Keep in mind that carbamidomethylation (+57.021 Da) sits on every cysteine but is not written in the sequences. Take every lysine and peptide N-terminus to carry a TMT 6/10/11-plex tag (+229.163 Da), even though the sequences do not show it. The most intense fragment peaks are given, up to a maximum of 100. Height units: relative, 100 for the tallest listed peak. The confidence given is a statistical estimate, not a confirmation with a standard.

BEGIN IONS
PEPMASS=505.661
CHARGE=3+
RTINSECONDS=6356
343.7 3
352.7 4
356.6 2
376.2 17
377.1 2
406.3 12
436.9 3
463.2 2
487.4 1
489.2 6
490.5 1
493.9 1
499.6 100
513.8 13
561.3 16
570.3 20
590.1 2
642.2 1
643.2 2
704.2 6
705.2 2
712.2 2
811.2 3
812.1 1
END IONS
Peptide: IQQLVNTLK
Match probability: 99%
Could also be: none
Chemical formula: C63[13C]8H125N15[15N]2O18; Calculated monoisotopic mass: 1513.9598 Da; Protein: Disco interacting protein 2 homolog C (Dip2c, E9PWR4); Location: 258-266; Taxon: Mus musculus; Measured neutral mass: 1513.961 Da; Order not fixed by the main ion series: I1-L4
Peaks accounted for:
- y1+, 376.2
- y2+, 489.2
- y4+, 704.2
- y4++, 352.7
- b4+, 712.2
- b5+, 811.2
- b5++, 406.3
- b6++, 463.2
- b8++, 570.3
- b8-H2O++, 561.3
- b7++ or y7-H2O++, 513.8
- p-H2O+++, 499.6
- y1+ isotope, 377.1
- y4+ isotope, 705.2
- b5+ isotope, 812.1

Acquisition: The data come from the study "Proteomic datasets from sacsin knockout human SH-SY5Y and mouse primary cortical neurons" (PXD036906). The sample was sourced from Mus musculus. Proteolytic enzyme: trypsin. Fragment ions were generated by CID. Fragments were measured at unit resolution, so match them within 0.5 m/z.